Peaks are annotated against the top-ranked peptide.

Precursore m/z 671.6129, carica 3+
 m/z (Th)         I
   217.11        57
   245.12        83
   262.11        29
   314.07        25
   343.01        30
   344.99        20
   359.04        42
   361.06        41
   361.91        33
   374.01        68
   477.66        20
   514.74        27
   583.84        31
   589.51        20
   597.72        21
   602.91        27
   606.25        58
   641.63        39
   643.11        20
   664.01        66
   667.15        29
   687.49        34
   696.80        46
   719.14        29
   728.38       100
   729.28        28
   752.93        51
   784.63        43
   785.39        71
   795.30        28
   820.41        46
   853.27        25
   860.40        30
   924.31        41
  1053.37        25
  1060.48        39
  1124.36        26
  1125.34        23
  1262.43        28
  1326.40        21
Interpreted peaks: 262.11 -> y2 +SR, 667.15 -> y5 +M(ox)EE, 795.30 -> y6 +K, 924.31 -> y7 +E, 1053.37 -> y8 +E, 1124.36 -> y9 +A, 606.25 -> y10 2+ +S, 1326.40 -> y11 +D, 664.01 -> y11 2+, 728.38 -> y12 2+ +E, 784.63 -> y13 2+ +L, 820.41 -> y14 2+ +A, 245.12 -> b2 +DE, 374.01 -> b3 +E, 719.14 -> y12-H2O 2+, 217.11 -> a2, 597.72 -> y10-NH3 2+ or y10-H2O 2+, 1125.34 -> y9 isotope
Potential peptides:
  DEEALEDSAEEKM(ox)EESR: very strong
Theoretical neutral mass: 2011.8164 Da
Explained intensity: 52%
Backbone bonds with an ion: 12 of 16
Measured neutral mass: 2011.817 Da

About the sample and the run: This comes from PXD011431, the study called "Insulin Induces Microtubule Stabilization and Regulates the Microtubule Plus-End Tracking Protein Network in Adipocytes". The study covers Rattus norvegicus and Mus musculus. Fragment masses are of low resolution, good to about 0.5 m/z.